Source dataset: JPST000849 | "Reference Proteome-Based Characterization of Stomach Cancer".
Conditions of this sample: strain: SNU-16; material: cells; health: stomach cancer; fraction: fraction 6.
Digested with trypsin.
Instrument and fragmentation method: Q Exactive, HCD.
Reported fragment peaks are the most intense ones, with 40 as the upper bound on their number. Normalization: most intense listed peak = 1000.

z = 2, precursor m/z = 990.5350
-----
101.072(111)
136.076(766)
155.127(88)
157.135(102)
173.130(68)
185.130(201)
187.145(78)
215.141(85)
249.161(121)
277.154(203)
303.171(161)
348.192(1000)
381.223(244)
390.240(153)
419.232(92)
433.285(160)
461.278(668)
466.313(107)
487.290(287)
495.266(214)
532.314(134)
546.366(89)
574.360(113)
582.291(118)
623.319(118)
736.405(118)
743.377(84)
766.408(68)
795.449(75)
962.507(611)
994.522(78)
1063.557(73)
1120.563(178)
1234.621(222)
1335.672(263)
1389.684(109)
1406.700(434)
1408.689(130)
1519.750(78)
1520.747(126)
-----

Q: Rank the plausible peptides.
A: ALYLIATNGTPELQNPEK(+8.01)
Match probability: 0.99
Lower-ranked matches: none

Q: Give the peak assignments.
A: y1 at 155.127 | y3 at 381.223 | y4 at 495.266 | y5 at 623.319 | y6 at 736.405 | y8 at 962.507 | y9 at 1063.557 | y10 at 1120.563 | y11 at 1234.621 | y12 at 1335.672 | y13 at 1406.700 | b2 at 185.130 | b3 at 348.192 | b4 at 461.278 | b5 at 574.360 | y13-NH3 at 1389.684 | a2 at 157.135 | a4 at 433.285 | a5 at 546.366 | int LY-CO at 249.161 | int LY at 277.154 | int LYL at 390.240 | int PELQN at 582.291 | immonium Q at 101.072 | immonium Y at 136.076

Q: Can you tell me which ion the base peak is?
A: m/z 348.192 represents b3, namely the first 3 residues (ALY), charge 1+.